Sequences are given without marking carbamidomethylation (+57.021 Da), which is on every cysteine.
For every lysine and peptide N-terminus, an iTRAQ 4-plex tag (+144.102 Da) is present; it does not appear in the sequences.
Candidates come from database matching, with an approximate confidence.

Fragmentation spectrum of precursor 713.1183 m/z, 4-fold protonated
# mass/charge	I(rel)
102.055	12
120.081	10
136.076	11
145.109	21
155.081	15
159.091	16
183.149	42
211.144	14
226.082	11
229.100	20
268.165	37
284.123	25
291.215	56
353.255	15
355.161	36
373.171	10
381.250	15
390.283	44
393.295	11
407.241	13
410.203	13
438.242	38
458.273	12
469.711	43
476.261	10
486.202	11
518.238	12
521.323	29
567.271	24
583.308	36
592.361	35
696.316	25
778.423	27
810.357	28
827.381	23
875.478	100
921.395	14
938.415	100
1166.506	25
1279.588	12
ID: VYCENQPMLPIGLSDIPGEAMVK
Reliability: secure
PTMs: only the fixed ones | Calculated mass: 2848.4417 Da | Precursor mass error: +0.8 ppm | Explained intensity: 83% | Backbone bonds with an ion: 13 of 22 | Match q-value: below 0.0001 | Precursor neutral mass: 2848.444 Da | Stretches of unproven order: V1-Y2, P7-M8, P10-I16, G18-E19
Interpreted peaks: 291.215 y1, 390.283 y2, 521.323 y3, 592.361 y4, 778.423 y6, 875.478 y7, 438.242 y7 2+, 407.241 b2, 567.271 b3, 696.316 b4, 810.357 b5, 938.415 b6, 1166.506 b8, 1279.588 b9, 921.395 b6-NH3, 155.081 int. PG, 183.149 int. LP-CO, 211.144 int. LP, 229.100 int. PM, 268.165 int. PIG, 284.123 int. PGE, 355.161 int. PGEA, 373.171 int. GLSD, 381.250 int. LPIG, 486.202 int. PGEAM, 583.308 int. PIGLSD, 102.055 imm. E, 136.076 imm. Y, 145.109 cleaved tag

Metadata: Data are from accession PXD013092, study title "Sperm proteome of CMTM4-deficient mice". The sample was obtained from Mus musculus. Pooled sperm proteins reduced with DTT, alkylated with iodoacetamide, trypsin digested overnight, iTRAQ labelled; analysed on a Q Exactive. Sample conditions: material: sperm; itraq mix: Cmtm4 knockout and wild type. Proteolysis: trypsin. The data come from Q Exactive.